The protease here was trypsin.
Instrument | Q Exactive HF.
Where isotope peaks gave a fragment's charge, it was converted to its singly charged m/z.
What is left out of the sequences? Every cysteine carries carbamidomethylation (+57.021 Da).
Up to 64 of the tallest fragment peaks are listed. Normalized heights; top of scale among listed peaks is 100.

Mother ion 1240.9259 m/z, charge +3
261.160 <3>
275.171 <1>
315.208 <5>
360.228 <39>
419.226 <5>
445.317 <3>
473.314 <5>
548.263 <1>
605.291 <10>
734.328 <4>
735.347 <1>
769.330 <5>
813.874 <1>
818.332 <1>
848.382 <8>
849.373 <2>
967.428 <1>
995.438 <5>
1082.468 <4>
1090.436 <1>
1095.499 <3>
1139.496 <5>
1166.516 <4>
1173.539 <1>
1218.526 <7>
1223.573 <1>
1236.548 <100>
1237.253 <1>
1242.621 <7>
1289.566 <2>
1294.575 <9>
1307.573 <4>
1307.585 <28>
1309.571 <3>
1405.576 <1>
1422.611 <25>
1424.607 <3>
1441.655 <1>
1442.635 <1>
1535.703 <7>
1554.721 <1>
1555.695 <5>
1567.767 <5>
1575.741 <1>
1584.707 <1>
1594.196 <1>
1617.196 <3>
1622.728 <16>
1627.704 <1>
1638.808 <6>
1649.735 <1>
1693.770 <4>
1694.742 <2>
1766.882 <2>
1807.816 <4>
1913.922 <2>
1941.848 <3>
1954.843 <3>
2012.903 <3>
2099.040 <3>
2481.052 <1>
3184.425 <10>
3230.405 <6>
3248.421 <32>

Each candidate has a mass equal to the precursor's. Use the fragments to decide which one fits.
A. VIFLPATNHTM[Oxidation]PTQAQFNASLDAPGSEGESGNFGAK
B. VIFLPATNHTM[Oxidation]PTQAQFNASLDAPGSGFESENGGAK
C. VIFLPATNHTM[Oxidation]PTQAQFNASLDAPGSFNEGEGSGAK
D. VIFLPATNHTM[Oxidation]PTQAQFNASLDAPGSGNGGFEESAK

C - VIFLPATNHTM[Oxidation]PTQAQFNASLDAPGSFNEGEGSGAK.

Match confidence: 99%
Assignments:
mz,ion
261.160,IF internal
275.171,y3
360.228,b3
419.226,y5
445.317,a4
473.314,b4
548.263,y6
605.291,y7
734.328,y8
848.382,y9
995.438,y10
1082.468,y11
1139.496,y12
1218.526,y13-18
1236.548,y13
1289.566,y14-18
1307.585,y14
1405.576,y15-17
1422.611,y15
1424.607,y28-17(2+)
1535.703,y16
1567.767,b14
1622.728,y17
1638.808,b15
1693.770,y18
1766.882,b16
1807.816,y19
1913.922,b17
1954.843,y20
2099.040,b19
3230.405,y32-18
3248.421,y32